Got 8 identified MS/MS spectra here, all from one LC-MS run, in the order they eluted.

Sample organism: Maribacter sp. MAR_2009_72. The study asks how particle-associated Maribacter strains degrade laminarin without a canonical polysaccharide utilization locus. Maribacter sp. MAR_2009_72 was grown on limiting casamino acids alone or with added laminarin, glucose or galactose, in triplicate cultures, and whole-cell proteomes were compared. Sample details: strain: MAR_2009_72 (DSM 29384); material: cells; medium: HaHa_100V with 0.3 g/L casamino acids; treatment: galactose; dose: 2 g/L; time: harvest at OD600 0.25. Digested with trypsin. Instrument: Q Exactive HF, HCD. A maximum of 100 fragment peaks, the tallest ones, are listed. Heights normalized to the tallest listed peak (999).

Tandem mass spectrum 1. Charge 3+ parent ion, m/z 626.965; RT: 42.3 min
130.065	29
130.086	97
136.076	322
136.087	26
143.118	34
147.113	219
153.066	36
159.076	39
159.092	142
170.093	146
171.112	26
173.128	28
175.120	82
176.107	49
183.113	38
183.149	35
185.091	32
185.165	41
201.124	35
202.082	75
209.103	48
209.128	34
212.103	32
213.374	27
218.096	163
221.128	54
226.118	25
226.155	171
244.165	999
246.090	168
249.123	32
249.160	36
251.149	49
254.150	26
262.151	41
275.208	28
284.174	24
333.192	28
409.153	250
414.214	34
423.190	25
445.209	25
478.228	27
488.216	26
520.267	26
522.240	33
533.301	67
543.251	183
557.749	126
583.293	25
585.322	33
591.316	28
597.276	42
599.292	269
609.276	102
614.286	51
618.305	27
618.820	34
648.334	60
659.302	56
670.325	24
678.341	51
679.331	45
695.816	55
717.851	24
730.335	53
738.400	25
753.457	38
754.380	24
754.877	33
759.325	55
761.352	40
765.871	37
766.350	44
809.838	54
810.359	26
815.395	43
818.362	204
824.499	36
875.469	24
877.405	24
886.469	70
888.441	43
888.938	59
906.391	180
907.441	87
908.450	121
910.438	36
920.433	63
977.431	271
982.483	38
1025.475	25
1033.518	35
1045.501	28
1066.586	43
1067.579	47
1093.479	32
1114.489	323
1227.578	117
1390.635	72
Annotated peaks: 130.086 y1-NH3 | 136.076 imm Y | 147.113 y1 | 218.096 a2 | 226.155 y2-H2O | 244.165 y2 | 246.090 b2 | 409.153 b3 | 414.214 internal YIH | 522.240 b4 | 659.302 b5 | 670.325 y12-H2O++ | 679.331 y12++ | 730.335 b6 | 818.362 b14++ | 877.405 b7 | 1093.479 b9
Proposed peptides:
  NMYIHAFTDGRDVDPK (probable)
  NMYLHAFTDGRDVDPK (unlikely)
Leucine and isoleucine cannot be told apart here.
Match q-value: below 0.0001

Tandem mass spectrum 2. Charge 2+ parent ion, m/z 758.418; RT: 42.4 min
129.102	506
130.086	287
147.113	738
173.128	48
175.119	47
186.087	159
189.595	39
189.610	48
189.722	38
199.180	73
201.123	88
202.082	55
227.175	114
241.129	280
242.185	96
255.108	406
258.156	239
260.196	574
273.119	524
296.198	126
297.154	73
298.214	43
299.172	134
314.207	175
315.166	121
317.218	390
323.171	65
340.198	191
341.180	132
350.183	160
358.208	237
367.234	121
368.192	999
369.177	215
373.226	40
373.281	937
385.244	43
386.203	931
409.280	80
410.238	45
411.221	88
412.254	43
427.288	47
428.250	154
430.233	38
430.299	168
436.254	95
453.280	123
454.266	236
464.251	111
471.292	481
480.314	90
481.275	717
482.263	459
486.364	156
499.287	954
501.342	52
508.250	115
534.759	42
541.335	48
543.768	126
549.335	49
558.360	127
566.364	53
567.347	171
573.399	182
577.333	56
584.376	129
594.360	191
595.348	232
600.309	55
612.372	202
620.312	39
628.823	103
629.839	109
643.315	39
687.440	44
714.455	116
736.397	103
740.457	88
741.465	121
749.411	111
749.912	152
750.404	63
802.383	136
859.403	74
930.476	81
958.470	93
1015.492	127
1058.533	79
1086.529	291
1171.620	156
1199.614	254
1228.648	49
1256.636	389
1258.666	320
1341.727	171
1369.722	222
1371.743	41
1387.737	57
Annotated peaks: 129.102 y1-H2O | 130.086 y1-NH3 | 147.113 y1 | 241.129 b2-NH3 | 242.185 y2-H2O | 258.156 b2 | 260.196 y2 | 299.172 internal GALG | 317.218 y3 | 430.299 y4 | 501.342 y5 | 508.250 b10++ | 534.759 b11-H2O++ | 541.335 y6-NH3 | 543.768 b11++ | 558.360 y6 | 600.309 b12++ | 620.312 b13-NH3++ | 628.823 b13++ | 629.839 y13++ | 714.455 y8 | 749.411 parent-H2O++ | 749.912 parent-H2O++ 13C | 802.383 b7 | 859.403 b8 | 930.476 a9 | 958.470 b9 | 1015.492 b10 | 1058.533 a11 | 1086.529 b11 | 1171.620 a12 | 1199.614 b12 | 1228.648 a13 | 1256.636 b13 | 1258.666 y13 | 1341.727 a14 | 1369.722 b14
Proposed peptides:
  TRPGNFEGVGALGLK (confident)
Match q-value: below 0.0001

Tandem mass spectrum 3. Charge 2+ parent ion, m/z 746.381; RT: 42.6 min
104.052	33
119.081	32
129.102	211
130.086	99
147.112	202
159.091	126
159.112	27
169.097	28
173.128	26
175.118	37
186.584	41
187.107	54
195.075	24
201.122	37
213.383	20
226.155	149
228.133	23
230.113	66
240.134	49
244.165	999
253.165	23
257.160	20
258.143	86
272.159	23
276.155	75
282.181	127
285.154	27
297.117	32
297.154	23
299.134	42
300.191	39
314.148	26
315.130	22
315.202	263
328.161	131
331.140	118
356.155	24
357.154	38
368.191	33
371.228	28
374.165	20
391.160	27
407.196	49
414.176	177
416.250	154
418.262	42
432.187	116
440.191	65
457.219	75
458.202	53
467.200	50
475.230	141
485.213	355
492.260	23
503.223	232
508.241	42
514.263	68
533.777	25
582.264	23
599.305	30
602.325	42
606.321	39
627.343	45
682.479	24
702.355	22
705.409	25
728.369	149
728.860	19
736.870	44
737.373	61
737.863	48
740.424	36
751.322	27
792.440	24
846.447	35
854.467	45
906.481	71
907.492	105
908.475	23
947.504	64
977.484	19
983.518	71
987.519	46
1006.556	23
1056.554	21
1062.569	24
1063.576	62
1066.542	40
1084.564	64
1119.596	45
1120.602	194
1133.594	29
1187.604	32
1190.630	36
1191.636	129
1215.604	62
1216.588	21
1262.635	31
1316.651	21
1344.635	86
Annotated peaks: 104.052 imm M | 129.102 y1-H2O | 130.086 y1-NH3 | 147.112 y1 | 253.165 b2-NH3 | 258.143 y2-H2O | 276.155 y2 | 407.196 y3 | 492.260 b8++ | 508.241 y4 | 514.263 b4 | 533.777 b9-H2O++ | 599.305 b10-H2O++ | 627.343 b5 | 736.870 parent-H2O++ | 737.373 parent-NH3++ | 740.424 b6 | 751.322 y6 | 854.467 b7 | 977.484 y8 | 983.518 b8 | 1066.542 b9-H2O | 1084.564 b9 | 1187.604 a10 | 1215.604 b10 | 1316.651 a11 | 1344.635 b11
Proposed peptides:
  LREDILNETMEK selected as M+1 (probable)

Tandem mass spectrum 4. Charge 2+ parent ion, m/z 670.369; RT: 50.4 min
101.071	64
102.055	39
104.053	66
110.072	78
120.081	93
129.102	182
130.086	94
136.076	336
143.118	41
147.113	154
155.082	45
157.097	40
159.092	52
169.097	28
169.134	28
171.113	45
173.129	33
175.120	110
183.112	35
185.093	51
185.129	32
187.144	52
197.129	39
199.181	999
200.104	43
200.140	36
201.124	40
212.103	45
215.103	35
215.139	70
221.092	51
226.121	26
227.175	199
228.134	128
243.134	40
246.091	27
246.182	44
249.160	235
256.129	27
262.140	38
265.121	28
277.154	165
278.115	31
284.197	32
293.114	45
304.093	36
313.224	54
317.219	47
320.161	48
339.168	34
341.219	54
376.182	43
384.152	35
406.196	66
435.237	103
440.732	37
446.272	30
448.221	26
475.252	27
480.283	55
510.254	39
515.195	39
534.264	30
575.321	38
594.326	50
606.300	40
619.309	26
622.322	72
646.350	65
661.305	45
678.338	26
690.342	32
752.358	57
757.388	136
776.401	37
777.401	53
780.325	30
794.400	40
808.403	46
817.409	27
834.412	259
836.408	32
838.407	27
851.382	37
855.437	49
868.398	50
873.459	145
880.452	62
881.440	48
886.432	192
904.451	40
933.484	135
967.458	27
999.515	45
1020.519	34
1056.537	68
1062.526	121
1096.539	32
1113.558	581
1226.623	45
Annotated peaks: 102.055 imm E | 129.102 y1-H2O | 130.086 y1-NH3 | 136.076 imm Y | 143.118 internal IG-CO | 147.113 y1 | 171.113 internal IG | 199.181 a2 | 215.139 internal LE-CO | 227.175 b2 | 228.134 internal IGG | 243.134 internal LE | 246.182 y2 | 265.121 internal EY-CO | 278.115 internal YN | 284.197 b3 | 293.114 internal EY | 313.224 a4 | 317.219 y3 | 341.219 b4 | 406.196 internal LEY | 448.221 internal NYAV | 480.283 y4 | 594.326 y5 | 757.388 y6 | 886.432 y7 | 999.515 y8 | 1056.537 y9 | 1096.539 y10-NH3 | 1113.558 y10
Proposed peptides:
  LIGGLEYNYAVK (confident)
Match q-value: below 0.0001

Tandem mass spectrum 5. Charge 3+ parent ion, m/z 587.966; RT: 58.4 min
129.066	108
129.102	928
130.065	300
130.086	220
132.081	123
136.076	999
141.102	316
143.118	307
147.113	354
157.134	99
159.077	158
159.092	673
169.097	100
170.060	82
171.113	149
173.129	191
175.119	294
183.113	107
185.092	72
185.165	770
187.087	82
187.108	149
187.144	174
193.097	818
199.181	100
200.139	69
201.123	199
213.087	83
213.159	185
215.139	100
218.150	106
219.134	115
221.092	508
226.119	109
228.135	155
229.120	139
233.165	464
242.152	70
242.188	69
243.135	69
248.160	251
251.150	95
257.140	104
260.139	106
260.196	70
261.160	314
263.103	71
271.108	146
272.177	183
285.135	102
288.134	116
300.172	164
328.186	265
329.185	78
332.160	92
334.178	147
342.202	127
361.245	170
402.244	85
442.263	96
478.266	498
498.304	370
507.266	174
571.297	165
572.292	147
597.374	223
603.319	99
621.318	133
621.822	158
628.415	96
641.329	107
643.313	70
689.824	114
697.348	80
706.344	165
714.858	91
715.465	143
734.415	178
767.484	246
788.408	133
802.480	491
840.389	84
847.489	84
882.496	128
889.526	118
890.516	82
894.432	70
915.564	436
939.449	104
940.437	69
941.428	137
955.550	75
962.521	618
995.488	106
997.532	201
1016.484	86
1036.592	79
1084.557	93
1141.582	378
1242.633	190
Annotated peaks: 129.102 y1-H2O | 130.086 y1-NH3 | 136.076 imm Y | 147.113 y1 | 159.092 imm W | 193.097 a2 | 221.092 b2 | 248.160 y2 | 334.178 b3 | 361.245 y3 | 498.304 y4 | 571.297 y11++ | 597.374 y5 | 621.822 y12++ | 706.344 y13-NH3++ | 714.858 y13++ | 767.484 y7 | 882.496 y8 | 997.532 y9 | 1084.557 y10 | 1141.582 y11 | 1242.633 y12
Proposed peptides:
  GYIWTGSDDGLVHLTK (confident)
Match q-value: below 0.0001

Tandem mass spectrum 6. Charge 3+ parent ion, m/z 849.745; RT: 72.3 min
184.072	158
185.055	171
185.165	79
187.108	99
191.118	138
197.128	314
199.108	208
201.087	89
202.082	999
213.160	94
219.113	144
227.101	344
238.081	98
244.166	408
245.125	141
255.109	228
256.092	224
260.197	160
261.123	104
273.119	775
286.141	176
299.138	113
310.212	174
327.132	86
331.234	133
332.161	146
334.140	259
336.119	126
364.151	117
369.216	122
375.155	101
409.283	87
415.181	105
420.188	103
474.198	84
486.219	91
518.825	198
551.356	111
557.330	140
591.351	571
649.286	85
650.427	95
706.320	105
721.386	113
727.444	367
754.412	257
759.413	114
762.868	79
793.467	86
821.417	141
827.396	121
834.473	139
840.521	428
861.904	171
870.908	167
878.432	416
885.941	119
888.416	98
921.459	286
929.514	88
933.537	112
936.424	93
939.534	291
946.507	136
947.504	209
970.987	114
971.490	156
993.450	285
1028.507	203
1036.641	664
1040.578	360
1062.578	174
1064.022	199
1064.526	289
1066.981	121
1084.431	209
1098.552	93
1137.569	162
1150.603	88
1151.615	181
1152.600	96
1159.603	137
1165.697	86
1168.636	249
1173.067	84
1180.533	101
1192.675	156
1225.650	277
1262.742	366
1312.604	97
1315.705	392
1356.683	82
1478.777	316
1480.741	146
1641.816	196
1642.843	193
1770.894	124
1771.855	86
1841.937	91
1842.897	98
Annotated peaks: 184.072 b2-H2O | 185.055 b2-NH3 | 191.118 internal AF-CO | 201.087 internal AE | 202.082 b2 | 219.113 internal AF | 245.125 a3 | 255.109 b3-H2O | 256.092 b3-NH3 | 260.197 y2 | 261.123 internal YP | 273.119 b3 | 286.141 internal ADV | 299.138 internal YY-CO | 327.132 internal YY | 331.234 y3 | 332.161 internal PYA | 334.140 internal FAD | 364.151 internal AEY | 415.181 internal DVAE | 420.188 b4 | 474.198 b5-NH3 | 591.351 y5 | 754.412 y6 | 821.417 y13++ | 885.941 y14++ | 921.459 y15++ | 939.534 y8 | 970.987 y16++ | 971.490 y16++ 13C | 1028.507 y17++ | 1040.578 y9 | 1064.022 y18++ | 1064.526 y18++ 13C | 1137.569 y19++ | 1151.615 y10-NH3 | 1168.636 y10 | 1173.067 y20++ | 1315.705 y11 | 1478.777 y12
Proposed peptides:
  NSAFADVAEYYFQTGKYPYALK selected as M+1 (probable)

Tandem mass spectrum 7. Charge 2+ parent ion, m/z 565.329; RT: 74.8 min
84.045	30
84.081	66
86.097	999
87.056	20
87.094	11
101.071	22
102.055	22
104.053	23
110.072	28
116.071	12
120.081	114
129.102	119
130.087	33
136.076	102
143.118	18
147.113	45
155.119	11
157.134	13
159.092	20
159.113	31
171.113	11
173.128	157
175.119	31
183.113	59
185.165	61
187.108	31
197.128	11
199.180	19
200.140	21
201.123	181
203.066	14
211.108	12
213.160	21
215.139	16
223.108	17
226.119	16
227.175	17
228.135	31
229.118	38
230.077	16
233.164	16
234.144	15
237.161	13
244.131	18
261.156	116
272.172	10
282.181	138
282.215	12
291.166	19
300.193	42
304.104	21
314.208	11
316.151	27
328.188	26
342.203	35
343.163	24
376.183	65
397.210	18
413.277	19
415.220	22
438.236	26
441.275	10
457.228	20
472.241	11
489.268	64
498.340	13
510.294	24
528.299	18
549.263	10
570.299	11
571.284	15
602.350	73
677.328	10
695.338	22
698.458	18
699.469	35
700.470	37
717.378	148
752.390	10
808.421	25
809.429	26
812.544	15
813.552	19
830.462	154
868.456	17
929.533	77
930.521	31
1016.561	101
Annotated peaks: 84.081 imm K-NH3 | 86.097 imm L/I | 87.056 imm N | 129.102 y1-H2O | 130.087 y1-NH3 | 147.113 y1 | 159.113 internal SV-CO | 173.128 a2 | 183.113 b2-H2O | 185.165 internal VL-CO | 187.108 internal SV | 199.180 internal IL-CO | 201.123 b2 | 213.160 internal VL | 227.175 internal IL | 229.118 internal LD | 230.077 internal DN | 244.131 y2-NH3 | 261.156 y2 | 282.181 b3-H2O | 300.193 b3 | 328.188 internal VLD | 342.203 internal LDI | 343.163 internal LDN | 376.183 y3 | 413.277 b4 | 415.220 internal SVLD | 457.228 internal DILD | 472.241 y4-NH3 | 489.268 y4 | 510.294 b5-H2O | 528.299 b5 | 602.350 y5 | 717.378 y6 | 830.462 y7 | 929.533 y8 | 1016.561 y9
Proposed peptides:
  ISVLDILDNK (confident)
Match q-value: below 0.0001
Probably co-isolated: INIDNLSILEQFGSK, 3+, precursor 564.31. Ions: 228.135 b2 | 234.144 y2 | 291.166 y3 | 438.236 y4 | 695.338 y6 | 808.421 y7

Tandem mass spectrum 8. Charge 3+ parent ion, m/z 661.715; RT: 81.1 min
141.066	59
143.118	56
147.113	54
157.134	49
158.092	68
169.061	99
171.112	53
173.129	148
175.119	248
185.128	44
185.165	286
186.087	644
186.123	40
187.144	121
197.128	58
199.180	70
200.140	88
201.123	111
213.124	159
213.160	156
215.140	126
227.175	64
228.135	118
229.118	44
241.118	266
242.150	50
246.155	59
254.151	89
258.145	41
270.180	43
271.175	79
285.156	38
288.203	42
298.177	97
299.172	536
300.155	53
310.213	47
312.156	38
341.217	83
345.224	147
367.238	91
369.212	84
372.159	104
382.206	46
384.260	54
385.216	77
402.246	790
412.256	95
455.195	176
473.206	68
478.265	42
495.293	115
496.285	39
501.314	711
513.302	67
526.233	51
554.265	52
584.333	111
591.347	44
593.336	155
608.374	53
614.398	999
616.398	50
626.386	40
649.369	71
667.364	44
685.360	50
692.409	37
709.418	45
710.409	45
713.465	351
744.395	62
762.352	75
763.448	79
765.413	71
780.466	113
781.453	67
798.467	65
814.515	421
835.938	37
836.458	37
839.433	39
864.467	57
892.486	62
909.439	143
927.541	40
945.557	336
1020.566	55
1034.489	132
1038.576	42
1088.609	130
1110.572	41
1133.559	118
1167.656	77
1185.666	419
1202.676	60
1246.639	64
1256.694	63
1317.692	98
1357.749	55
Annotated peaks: 158.092 a2 | 169.061 b2-NH3 | 175.119 y1 | 186.087 b2 | 228.135 internal IGG | 271.175 a3 | 288.203 y2 | 299.172 b3 | 341.217 internal NLL | 345.224 y3 | 384.260 a4 | 385.216 y4-NH3 | 402.246 y4 | 412.256 b4 | 495.293 b5-H2O | 513.302 b5 | 584.333 y11-H2O++ | 593.336 y11++ | 608.374 b6-H2O | 626.386 b6 | 709.418 b7-H2O | 710.409 b7-NH3 | 780.466 b8-H2O | 781.453 b8-NH3 | 798.467 b8 | 1088.609 y10 | 1167.656 y11-H2O | 1185.666 y11 | 1256.694 y12 | 1357.749 y13
Proposed peptides:
  ANLLTLTAPEMTVLIGGLR (probable)
  ANLLTLTAPEMTLVIGGLR (unlikely)
Two adjacent residues could be the other way round.
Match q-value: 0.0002